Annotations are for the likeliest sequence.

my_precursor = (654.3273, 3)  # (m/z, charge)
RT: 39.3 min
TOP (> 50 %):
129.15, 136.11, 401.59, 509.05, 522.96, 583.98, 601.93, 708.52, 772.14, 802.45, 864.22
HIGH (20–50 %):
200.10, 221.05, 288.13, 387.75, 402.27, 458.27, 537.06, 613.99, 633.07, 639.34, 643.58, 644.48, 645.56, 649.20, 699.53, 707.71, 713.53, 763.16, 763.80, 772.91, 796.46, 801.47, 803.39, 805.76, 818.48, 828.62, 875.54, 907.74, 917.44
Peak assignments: y2-H2O (288.13), y8++ (522.96), b13++ (707.71), b15++ (828.62), b9 (917.44)
Match: ATQPSMEATQLVRNQMR (0.45)
Observed mass: 1959.960 Da

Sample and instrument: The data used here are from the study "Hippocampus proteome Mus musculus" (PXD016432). Sample organism: Mus musculus. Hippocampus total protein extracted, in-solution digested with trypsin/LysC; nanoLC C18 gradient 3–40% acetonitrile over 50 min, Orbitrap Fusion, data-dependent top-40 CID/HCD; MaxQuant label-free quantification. Enzyme: trypsin. The instrument was Orbitrap Fusion ETD, and the fragmentation method was HCD. Fragments were measured at unit resolution, so match them within 0.5 m/z.